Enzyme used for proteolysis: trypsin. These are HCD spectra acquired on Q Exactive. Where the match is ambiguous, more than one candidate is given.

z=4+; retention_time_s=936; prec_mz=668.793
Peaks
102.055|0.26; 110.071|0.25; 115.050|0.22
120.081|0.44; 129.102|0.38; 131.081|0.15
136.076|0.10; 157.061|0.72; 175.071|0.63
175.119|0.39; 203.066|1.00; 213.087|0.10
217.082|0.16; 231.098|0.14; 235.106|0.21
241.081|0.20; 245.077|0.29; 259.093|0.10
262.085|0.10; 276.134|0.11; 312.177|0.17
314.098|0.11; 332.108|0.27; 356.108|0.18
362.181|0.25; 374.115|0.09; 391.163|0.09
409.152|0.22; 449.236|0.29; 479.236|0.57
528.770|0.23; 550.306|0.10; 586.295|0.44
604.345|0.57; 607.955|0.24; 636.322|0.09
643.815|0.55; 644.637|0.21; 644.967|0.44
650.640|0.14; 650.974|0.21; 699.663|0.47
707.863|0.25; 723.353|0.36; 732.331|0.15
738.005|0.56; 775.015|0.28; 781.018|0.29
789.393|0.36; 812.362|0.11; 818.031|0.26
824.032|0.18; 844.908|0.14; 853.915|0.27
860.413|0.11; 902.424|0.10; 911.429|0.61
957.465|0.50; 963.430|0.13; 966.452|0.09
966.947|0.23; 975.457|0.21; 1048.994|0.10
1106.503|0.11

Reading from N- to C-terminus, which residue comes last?
Arginine (R)

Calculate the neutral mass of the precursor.
From (m/z − 1.00728) × 4 we get 2671.143 Da.

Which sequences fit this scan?
SDEEDFQDEYKTEVPHHHHHR
Match probability: 0.99

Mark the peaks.
immonium E 102.06
immonium H 110.07
immonium F 120.08
immonium Y 136.08
a2 175.07
y1 175.12
b2 203.07
internal TE-H2O 213.09
internal DE-CO 217.08
internal TE 231.10
internal EE-H2O 241.08
internal DE 245.08
internal EE 259.09
internal FQ 276.13
y2 312.18
b3-H2O 314.10
b3 332.11
y5++ 362.18
internal DFQ 391.16
y3 449.24
y7++ 479.24
y8++ 528.77
y4 586.30
y14+++ 607.96
y10++ 643.82
y15+++ 650.64
y15+++ isotope 650.97
y16+++ 699.66
y11++ 707.86
y5 723.35
y17+++ 738.01
y18+++ 781.02
y12++ 789.39
y19+++ 824.03
y13-H2O++ 844.91
y13++ 853.92
y6 860.41
y14-H2O++ 902.42
y14++ 911.43
y7 957.47
y15-H2O++ 966.45
y15-NH3++ 966.95
y15++ 975.46
y16++ 1048.99
y17++ 1106.50

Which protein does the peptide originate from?
Sarcoplasmic reticulum histidine-rich calcium-binding protein (HRC, P23327), residues 401 to 421.

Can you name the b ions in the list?
b2 and b3.